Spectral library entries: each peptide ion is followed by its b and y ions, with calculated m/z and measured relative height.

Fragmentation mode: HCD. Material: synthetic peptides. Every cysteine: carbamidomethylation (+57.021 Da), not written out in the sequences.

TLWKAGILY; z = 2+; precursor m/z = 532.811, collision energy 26
```text
{182.081, 370} [y_1]
{215.139, 330} [b_2]
{295.165, 150} [y_2]
{385.732, 30} [b_7++]
{425.745, 40} [y_7++]
{442.274, 30} [b_8++]
{482.287, 30} [y_8++]
{657.372, 40} [b_6]
{664.403, 120} [y_6]
{770.456, 340} [b_7]
{850.482, 999} [y_7]
{883.540, 220} [b_8]
```

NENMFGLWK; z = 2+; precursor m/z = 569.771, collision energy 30
```text
{147.113, 300} [y_1]
{244.093, 529} [b_2]
{333.192, 490} [y_2]
{358.136, 180} [b_3]
{446.276, 70} [y_3]
{489.176, 30} [b_4]
{503.298, 529} [y_4]
{650.366, 549} [y_5]
{781.407, 400} [y_6]
{895.449, 999} [y_7]
{1024.492, 100} [y_8]
```

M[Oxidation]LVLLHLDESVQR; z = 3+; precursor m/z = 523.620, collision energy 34
```text
{175.119, 110} [y_1]
{261.127, 200} [b_2]
{303.178, 80} [y_2]
{360.195, 170} [b_3]
{362.215, 40} [b_6++]
{402.246, 70} [y_3]
{423.719, 20} [y_7++]
{473.279, 40} [b_4]
{489.278, 200} [y_4]
{492.249, 999} [y_8++]
{548.791, 330} [y_9++]
{586.363, 60} [b_5]
{605.333, 380} [y_10++]
{618.321, 300} [y_5]
{654.867, 500} [y_11++]
{711.409, 90} [y_12++]
{723.422, 10} [b_6]
{733.348, 659} [y_6]
{846.432, 539} [y_7]
{983.490, 200} [y_8]
{1096.575, 70} [y_9]
{1209.659, 10} [y_10]
```

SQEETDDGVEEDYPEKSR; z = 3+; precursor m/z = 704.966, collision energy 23
```text
{216.098, 340} [b_2]
{308.674, 10} [y_5++]
{345.140, 90} [b_3]
{390.206, 20} [y_6++]
{474.183, 40} [b_4]
{576.762, 30} [y_9++]
{616.341, 40} [y_5]
{654.807, 70} [y_11++]
{712.320, 60} [y_12++]
{769.834, 100} [y_13++]
{779.405, 30} [y_6]
{820.358, 280} [y_14++]
{884.879, 320} [y_15++]
{894.432, 10} [y_7]
{949.400, 999} [y_16++]
{1023.474, 20} [y_8]
{1152.517, 20} [y_9]
```

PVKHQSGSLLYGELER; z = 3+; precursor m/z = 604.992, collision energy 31
```text
{175.119, 70} [y_1]
{197.128, 60} [b_2]
{304.162, 30} [y_2]
{383.690, 100} [y_6++]
{411.217, 120} [b_8++]
{417.246, 90} [y_3]
{467.759, 390} [b_9++]
{524.301, 300} [b_10++]
{540.290, 40} [y_9++]
{546.288, 90} [y_4]
{590.341, 20} [b_5]
{603.310, 739} [y_5]
{605.833, 130} [b_11++]
{634.343, 30} [b_12++]
{734.394, 10} [b_7]
{744.876, 40} [y_13++]
{766.373, 999} [y_6]
{808.923, 40} [y_14++]
{821.426, 70} [b_8]
{858.457, 30} [y_15++]
{879.457, 290} [y_7]
{934.510, 160} [b_9]
{992.541, 30} [y_8]
{1047.595, 110} [b_10]
{1136.595, 20} [y_10]
{1223.627, 20} [y_11]
```

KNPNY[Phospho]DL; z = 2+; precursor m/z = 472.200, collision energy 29
```text
{132.102, 290} [y_1]
{243.145, 140} [b_2]
{247.129, 200} [y_2]
{340.198, 20} [b_3]
{349.139, 200} [b_5++]
{406.652, 40} [b_6++]
{454.241, 160} [b_4]
{697.271, 200} [b_5]
{701.254, 130} [y_5]
{812.297, 999} [b_6]
```